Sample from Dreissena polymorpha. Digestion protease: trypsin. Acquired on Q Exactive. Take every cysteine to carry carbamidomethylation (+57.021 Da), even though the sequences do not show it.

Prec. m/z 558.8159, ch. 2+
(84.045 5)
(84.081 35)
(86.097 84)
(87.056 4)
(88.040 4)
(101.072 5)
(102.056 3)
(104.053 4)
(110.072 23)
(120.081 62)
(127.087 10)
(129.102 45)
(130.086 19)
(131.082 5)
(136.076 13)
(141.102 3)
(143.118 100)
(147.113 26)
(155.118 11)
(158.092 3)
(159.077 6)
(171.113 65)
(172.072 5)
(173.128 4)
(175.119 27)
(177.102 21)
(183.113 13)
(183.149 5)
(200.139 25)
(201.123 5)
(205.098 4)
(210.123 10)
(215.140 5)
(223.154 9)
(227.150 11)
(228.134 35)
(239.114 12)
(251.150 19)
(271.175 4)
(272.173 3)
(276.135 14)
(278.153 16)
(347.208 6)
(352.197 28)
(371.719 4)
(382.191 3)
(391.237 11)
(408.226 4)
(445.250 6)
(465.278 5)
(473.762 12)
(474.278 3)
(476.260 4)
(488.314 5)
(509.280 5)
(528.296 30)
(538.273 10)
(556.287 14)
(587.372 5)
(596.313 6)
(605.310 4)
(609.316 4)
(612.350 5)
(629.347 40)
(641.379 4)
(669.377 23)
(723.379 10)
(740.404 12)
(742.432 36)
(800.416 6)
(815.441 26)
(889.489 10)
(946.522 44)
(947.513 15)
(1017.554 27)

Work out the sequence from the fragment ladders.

The precursor's neutral mass is 1115.617 Da, given m/z 558.8159 and charge 2+.

y ladder (C-terminus first), start = water + proton (19.018):
y1 147.113: +128.095 = K
y2 278.153: +131.040 = M
y3 391.237: +113.084 = L/I
y4 528.296: +137.059 = H
y5 629.347: +101.051 = T
y6 742.432: +113.085 = L/I
y7 889.489: +147.057 = F
y8 946.522: +57.033 = G
y9 1017.554: +71.032 = A
Delta (MH+ - last y): 99.07 = V

b series (read from the N-terminus; start 1.007, a proton):
b2 171.113: +170.106 = maybe A + V, or G + L/I; order not shown
b3 228.134: +57.021 = G

This spectrum was matched to VAGFLTHLMK, which has a computed mass of 1115.616 Da. These steps cannot tell L from I.

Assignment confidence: 0.99
Interpreted peaks:
ion	m/z
a2	143.118
Imm-L/I	86.097
b2	171.113
Imm-F	120.081
y1-H2O	129.102
y8	946.522
y5	629.347
y6	742.432
b3	228.134
Imm-K-NH3	84.081
y4	528.296
internal LTH	352.197
y9	1017.554
y1	147.113
a3	200.139
Imm-H	110.072
internal GF-CO	177.102
internal HL	251.150
y1-NH3	130.086
y2	278.153
internal AGF	276.135
y8++	473.762
internal TH	239.114
y3	391.237
y7	889.489
b3-H2O	210.123
internal HL-CO	223.154
y7++	445.250
y9++	509.280
internal LT	215.140
Imm-M	104.053
y6++	371.719
internal GF	205.098
internal HLM	382.191